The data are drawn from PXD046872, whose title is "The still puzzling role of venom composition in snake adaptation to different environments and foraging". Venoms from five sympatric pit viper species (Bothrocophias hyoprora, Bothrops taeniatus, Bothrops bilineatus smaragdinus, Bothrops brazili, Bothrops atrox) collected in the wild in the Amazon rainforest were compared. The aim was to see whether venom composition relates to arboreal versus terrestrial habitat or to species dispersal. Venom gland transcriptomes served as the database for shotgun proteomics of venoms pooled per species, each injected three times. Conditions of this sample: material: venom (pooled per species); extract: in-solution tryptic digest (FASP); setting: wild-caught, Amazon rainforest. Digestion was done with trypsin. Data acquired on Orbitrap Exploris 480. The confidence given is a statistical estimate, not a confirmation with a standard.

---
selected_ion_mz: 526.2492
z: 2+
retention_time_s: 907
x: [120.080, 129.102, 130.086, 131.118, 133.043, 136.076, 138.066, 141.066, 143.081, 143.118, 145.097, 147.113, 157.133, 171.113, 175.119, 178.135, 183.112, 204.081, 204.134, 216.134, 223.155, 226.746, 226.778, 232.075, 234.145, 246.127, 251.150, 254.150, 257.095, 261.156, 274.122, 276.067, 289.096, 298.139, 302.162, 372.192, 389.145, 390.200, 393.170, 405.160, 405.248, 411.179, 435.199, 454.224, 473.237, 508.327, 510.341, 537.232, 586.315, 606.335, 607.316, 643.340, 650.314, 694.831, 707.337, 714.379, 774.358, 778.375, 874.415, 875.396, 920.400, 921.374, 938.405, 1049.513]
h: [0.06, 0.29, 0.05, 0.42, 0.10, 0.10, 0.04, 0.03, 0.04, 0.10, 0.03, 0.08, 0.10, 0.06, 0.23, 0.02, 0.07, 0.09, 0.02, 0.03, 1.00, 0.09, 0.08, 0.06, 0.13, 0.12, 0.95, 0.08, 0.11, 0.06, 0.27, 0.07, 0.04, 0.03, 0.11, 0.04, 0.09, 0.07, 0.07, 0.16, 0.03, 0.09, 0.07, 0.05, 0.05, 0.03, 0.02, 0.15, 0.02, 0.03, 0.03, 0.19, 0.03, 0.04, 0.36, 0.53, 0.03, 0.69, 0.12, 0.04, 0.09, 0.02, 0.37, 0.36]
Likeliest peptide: LC[Carbamidomethyl]AGIM[Oxidation]EGGK [firm, 99%]
Modified residues: carbamidomethylation on C2 and oxidation on M6; Chemical formula: C42H74N12O15S2; Precursor error: +0.0 ppm; Matched intensity: 40%; Precursor neutral mass: 1050.484 Da; Residues whose order the peaks leave open: none
Peaks accounted for:
mz,ion
129.102,y1-H2O
130.086,y1-NH3
133.043,C(cam) immonium
147.113,y1
204.134,y2
246.127,a2
261.156,y3
274.122,b2
289.096,int C[Carbamidomethyl]AG
390.200,y4
473.237,y5-CH4SO
537.232,y5
586.315,y6-CH4SO
643.340,y7-CH4SO
650.314,y6
707.337,y7
714.379,y8-CH4SO
778.375,y8
920.400,y9-H2O
921.374,y9-NH3
938.405,y9